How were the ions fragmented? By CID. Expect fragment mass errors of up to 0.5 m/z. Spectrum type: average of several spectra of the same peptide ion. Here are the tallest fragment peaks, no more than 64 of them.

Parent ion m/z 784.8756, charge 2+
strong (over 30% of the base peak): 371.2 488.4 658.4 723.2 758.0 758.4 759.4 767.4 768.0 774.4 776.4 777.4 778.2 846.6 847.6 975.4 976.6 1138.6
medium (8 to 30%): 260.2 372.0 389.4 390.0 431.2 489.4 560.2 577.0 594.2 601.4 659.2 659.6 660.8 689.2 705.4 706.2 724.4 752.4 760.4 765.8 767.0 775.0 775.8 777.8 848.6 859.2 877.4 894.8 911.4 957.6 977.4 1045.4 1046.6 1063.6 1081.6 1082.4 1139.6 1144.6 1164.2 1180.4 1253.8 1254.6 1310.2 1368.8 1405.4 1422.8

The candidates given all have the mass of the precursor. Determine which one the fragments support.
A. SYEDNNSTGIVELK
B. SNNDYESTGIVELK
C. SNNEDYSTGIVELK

It's B: SNNDYESTGIVELK.

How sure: very high
Peak labels: 260.2: y2, 389.4: y3, 431.2: b4, 488.4: y4, 489.4: y4+i, 577.0: b5-NH3, 594.2: b5, 601.4: y5, 658.4: y6, 705.4: b6-H2O, 706.2: b6-NH3, 723.2: b6, 759.4: y7, 775.8: p-H2O^2, 846.6: y8, 847.6: y8+i, 911.4: b8, 957.6: y9-H2O, 975.4: y9, 976.6: y9+i, 1081.6: b10, 1082.4: b10+i, 1138.6: y10, 1139.6: y10+i, 1180.4: b11, 1253.8: y11, 1422.8: b13